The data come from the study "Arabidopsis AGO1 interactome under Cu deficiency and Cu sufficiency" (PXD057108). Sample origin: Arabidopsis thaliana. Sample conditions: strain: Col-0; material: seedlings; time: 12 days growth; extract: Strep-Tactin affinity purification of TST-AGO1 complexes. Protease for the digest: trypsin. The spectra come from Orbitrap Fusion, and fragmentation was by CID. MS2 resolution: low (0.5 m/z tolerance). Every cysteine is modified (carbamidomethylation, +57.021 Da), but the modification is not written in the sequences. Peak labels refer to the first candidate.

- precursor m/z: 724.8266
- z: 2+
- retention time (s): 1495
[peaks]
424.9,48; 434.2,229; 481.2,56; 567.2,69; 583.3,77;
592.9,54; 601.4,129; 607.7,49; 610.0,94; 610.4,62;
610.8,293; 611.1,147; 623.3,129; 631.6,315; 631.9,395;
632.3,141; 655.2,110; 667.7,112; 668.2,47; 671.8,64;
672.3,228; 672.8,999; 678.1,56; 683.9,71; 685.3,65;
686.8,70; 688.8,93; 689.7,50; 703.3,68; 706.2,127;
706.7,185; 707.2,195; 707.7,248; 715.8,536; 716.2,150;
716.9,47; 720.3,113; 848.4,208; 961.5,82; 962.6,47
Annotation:
y3 +CVR: 434.2
y6 +GND: 720.3
y7 +K: 848.4
y7²⁺: 424.9
y8 +L: 961.5
y8²⁺: 481.2
y11²⁺ +GED: 631.9
y6-NH3: 703.3
b6-H2O: 583.3
parent-H2O²⁺: 715.8
y8 iso1: 962.6
Sequences that fit:
  ADGEDLKGNDCVR (prob. 99%)
Chemical formula: C56H93N19O24S
Share of listed intensity explained: 30%
Bond coverage: 5 of 12
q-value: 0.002